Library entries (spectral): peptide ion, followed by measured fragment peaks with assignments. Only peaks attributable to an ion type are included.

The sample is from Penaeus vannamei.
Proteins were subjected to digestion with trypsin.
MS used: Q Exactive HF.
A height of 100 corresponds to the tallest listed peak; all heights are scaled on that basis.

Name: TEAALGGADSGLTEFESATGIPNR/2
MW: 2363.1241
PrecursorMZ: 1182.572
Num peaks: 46
157.133 2 internal AL-28
175.119 13 y(1)
185.128 2 internal AL
201.086 2 internal EA
203.102 7 a(2)
212.102 3 internal PN
213.086 3 b(2)-18
231.097 28 b(2)
268.165 2 internal GIP
272.125 5 internal EAA
284.124 8 b(3)-18
289.161 2 y(2)
299.169 2 internal ALGG
301.115 5 internal GGAD
302.134 50 b(3)
345.176 6 a(4)
355.160 9 b(4)-18
368.203 4 y(3)-18
369.186 13 y(3)-17
373.171 31 b(4)
386.214 100 y(3)
458.261 3 a(5)
468.245 7 b(5)-18
486.255 4 b(5)
499.304 3 y(4)
525.267 5 b(6)-18
556.322 16 y(5)
582.288 4 b(7)-18
600.303 2 b(7)
653.327 3 b(8)-18
657.367 13 y(6)
671.339 2 b(8)
728.406 8 y(7)
815.437 19 y(8)
944.479 11 y(9)
1091.546 16 y(10)
1220.588 9 y(11)
1321.637 19 y(12)
1434.723 4 y(13)
1491.744 10 y(14)
1578.776 13 y(15)
1693.805 8 y(16)
1764.850 3 y(17)
1821.871 6 y(18)
1878.894 15 y(19)
1991.963 3 y(20)
ID confidence: confident, 99%